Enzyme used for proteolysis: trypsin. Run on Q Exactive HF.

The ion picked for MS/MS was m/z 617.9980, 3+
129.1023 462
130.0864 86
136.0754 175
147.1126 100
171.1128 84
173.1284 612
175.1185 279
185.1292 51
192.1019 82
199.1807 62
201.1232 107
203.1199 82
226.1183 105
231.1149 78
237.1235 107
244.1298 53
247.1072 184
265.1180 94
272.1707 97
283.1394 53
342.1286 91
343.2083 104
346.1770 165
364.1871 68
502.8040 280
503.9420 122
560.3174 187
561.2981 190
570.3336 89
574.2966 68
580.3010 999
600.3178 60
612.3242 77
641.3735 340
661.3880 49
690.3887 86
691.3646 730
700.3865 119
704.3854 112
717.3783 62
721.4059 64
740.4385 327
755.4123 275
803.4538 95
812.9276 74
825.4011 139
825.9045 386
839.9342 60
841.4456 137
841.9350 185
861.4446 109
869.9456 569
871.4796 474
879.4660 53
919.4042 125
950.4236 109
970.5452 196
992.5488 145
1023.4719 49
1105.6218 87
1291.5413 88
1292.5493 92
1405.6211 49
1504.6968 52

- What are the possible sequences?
  #1 IGGDKFDDAIVNYIRR | 99%

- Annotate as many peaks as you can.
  [(175.1185, "y(1)"), (721.4059, "y(5)"), (502.8040, "y(8)^2"), (560.3174, "y(9)^2"), (691.3646, "y(11)^2"), (755.4123, "y(12)^2"), (812.9276, "y(13)^2"), (841.4456, "y(14)^2"), (869.9456, "y(15)^2"), (580.3010, "y(15)^3"), (171.1128, "b(2)"), (919.4042, "b(9)"), (704.3854, "y(5)-NH3"), (803.4538, "y(6)-NH3"), (861.4446, "y(15)-NH3^2"), (600.3178, "b(6)-H2O"), (612.3242, "precursor-NH3^3"), (136.0754, "Y immonium")]